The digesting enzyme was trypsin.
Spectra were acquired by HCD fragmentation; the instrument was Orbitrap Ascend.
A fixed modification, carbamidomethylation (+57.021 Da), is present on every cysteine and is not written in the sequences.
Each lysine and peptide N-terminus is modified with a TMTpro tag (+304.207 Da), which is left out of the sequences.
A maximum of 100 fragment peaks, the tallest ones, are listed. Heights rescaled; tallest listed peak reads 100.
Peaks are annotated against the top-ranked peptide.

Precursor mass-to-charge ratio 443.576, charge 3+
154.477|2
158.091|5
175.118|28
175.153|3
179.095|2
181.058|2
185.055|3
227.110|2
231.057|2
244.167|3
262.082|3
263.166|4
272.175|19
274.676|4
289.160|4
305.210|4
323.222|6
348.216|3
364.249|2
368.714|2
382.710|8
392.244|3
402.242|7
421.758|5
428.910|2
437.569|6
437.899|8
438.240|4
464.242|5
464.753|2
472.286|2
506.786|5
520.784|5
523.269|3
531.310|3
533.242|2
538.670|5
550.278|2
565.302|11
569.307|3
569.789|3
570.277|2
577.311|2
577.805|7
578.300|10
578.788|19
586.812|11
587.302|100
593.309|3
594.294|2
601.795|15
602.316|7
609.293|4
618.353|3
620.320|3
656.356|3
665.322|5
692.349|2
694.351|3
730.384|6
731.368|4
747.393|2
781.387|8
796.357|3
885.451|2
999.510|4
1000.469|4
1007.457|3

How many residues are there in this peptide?
Peptide length = 8 residues.

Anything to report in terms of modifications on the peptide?
No modifications to list.

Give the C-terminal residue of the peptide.
Arginine (R)

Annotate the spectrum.
175.118 = y1 +R, 289.160 = y2 +N, 402.242 = y3 +L, 565.302 = y4 +Y, 694.351 = y5 +E, 392.244 = b1 +S, 274.676 = b2^2+ +R, 382.710 = b4^2+ +SE, 464.242 = b5^2+ +Y, 520.784 = b6^2+ +L, 577.805 = b7^2+ +N, 158.091 = y1-NH3, 618.353 = b3-NH3, 747.393 = b4-NH3, 364.249 = a1, 437.569 = precursor-H2O^3+, 437.899 = precursor-NH3^3+, 305.210 = whole tag

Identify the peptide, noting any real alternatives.
SRSEYLNR
Probability: 99%

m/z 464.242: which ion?
It is b5^2+ at m/z 464.242: the first 5 residues (SRSEY), charge 2+.

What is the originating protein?
28S rRNA (cytosine(4447)-C(5))-methyltransferase (NOP2, P46087, Homo sapiens), residues 262 to 269.